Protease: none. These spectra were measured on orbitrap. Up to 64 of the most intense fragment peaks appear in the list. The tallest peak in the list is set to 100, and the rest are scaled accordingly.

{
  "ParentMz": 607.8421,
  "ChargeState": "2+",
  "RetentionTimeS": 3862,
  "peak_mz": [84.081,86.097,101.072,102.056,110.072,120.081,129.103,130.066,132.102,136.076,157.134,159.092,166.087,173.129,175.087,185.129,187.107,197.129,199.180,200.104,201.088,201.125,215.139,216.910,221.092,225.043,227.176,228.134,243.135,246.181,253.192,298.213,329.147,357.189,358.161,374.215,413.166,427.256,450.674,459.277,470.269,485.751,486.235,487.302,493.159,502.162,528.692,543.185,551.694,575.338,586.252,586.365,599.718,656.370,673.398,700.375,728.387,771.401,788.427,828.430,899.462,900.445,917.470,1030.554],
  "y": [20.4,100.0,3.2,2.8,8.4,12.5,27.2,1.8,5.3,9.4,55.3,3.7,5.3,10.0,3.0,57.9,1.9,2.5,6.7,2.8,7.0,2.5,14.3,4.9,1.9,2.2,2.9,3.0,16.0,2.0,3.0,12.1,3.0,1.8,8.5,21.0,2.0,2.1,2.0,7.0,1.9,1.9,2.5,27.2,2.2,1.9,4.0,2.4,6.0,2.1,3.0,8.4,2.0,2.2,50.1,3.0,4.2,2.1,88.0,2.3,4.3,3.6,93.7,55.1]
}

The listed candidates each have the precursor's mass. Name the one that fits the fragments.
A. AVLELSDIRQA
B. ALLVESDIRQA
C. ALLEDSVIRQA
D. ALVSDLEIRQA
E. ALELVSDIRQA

C
b and y ion matches: 3 for A, 7 for B, 11 for C, 5 for D and 7 for E.

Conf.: very high, 99%
Assignments: [(374.215, "y3"), (487.302, "y4"), (586.365, "y5"), (673.398, "y6"), (788.427, "y7"), (917.470, "y8"), (1030.554, "y9"), (185.129, "b2"), (298.213, "b3"), (427.256, "b4"), (728.387, "b7"), (200.104, "y2-H2O"), (201.088, "y2-NH3"), (357.189, "y3-NH3"), (470.269, "y4-NH3"), (656.370, "y6-NH3"), (771.401, "y7-NH3"), (899.462, "y8-H2O"), (900.445, "y8-NH3"), (157.134, "a2"), (187.107, "int(SV)"), (199.180, "int(LL-CO)"), (215.139, "int(LE-CO)"), (227.176, "int(LL)"), (243.135, "int(LE)"), (358.161, "int(LED)"), (86.097, "immonium L/I"), (101.072, "immonium Q"), (102.056, "immonium E")]